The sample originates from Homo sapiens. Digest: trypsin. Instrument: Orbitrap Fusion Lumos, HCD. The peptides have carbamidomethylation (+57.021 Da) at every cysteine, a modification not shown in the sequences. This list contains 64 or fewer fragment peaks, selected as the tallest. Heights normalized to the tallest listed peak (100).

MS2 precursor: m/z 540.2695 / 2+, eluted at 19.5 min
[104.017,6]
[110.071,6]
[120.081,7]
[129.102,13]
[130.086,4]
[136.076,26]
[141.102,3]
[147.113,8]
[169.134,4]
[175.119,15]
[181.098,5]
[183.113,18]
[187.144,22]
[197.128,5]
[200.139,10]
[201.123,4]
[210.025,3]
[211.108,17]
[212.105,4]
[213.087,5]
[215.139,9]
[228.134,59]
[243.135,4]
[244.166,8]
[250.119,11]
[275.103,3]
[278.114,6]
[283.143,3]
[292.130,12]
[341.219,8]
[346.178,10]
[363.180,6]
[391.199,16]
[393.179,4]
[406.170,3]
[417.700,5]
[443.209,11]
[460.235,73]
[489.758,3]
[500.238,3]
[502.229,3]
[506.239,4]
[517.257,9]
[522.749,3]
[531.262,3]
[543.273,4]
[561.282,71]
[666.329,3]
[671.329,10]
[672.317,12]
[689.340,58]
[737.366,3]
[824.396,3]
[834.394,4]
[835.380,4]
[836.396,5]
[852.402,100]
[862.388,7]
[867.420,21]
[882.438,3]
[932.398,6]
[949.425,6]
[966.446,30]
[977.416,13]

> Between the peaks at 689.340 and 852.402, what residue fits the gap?
Here the gap is 163.062, a match for tyrosine (Y) with its residue mass of 163.063.

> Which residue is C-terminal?
Arginine, written R.

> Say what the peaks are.
175.12: y1 | 363.18: y3 | 460.24: y4 | 561.28: y5 | 689.34: y6 | 852.40: y7 | 966.45: y8 | 228.13: b2 | 391.20: b3 | 443.21: y4-NH3 | 543.27: y5-H2O | 671.33: y6-H2O | 672.32: y6-NH3 | 834.39: y7-H2O | 835.38: y7-NH3 | 417.70: y7-H2O(2+) | 949.43: y8-NH3 | 211.11: b2-NH3 | 502.23: b4-NH3 | 200.14: a2 | 531.26: p-H2O(2+) | 250.12: int. NY-CO | 278.11: int. NY | 292.13: int. YQ | 393.18: int. YQT | 406.17: int. NYQ | 136.08: immonium Y

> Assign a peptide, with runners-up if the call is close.
LNYQTPGMR, probability 99%

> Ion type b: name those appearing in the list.
b2 and b3.